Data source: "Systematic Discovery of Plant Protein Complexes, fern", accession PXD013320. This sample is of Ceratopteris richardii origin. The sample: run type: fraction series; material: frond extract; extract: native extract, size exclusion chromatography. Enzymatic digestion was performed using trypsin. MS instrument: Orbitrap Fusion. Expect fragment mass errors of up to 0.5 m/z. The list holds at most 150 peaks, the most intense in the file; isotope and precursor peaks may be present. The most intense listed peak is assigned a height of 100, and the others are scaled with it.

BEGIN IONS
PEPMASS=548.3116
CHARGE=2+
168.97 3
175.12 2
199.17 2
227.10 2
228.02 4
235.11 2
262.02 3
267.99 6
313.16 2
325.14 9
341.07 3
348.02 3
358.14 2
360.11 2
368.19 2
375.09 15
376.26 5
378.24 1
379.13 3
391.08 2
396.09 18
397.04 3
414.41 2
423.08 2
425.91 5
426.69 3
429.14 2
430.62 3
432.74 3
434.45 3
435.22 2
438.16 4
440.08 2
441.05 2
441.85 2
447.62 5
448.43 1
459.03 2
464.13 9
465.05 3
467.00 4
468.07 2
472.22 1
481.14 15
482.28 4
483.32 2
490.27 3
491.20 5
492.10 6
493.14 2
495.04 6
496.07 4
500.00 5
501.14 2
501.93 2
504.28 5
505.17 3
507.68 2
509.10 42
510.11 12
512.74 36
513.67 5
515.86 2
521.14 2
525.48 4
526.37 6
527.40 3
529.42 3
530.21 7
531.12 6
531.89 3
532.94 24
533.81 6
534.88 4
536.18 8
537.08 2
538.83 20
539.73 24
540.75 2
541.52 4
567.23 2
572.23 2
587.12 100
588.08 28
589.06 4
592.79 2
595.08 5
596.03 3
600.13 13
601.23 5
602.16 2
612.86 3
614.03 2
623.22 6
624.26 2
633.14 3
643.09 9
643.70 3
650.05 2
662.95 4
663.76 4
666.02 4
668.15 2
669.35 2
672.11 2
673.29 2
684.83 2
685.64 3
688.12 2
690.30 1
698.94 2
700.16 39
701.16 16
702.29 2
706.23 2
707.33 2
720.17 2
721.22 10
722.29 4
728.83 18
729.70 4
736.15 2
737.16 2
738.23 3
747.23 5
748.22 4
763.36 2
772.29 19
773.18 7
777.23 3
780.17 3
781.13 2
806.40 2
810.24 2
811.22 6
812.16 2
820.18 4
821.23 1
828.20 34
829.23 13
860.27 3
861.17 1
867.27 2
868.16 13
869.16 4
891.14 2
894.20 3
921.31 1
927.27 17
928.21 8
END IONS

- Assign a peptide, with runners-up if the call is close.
  APVQIPDLSR, confident

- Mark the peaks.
  y2 at 262.02, y3 at 375.09, y5 at 587.12, y6 at 700.16, y7 at 828.20, y8 at 927.27, y8^2+ at 464.13, y9^2+ at 512.74, b2 at 168.97, b3 at 267.99, b4 at 396.09, b5 at 509.10, b7 at 721.22, y7-NH3 at 811.22, b5-NH3 at 492.10, a5 at 481.14, y3 13C at 376.26, b4 13C at 397.04, b5-NH3 13C at 493.14, b5 13C at 510.11, y5 13C at 588.08, y6 13C at 701.16, b7 13C at 722.29, y7-NH3 13C at 812.16, y7 13C at 829.23, y8 13C at 928.21

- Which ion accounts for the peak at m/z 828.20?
  m/z 828.20: y7, the last 7 residues (QIPDLSR), charge 1+.

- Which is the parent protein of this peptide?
  Tyrosinase copper-binding domain-containing protein (KP509_05G097300, A0A8T2UP64), residues 31 to 40.

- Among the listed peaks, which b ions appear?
  b2, b3, b4, b5 and b7.

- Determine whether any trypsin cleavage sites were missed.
  None.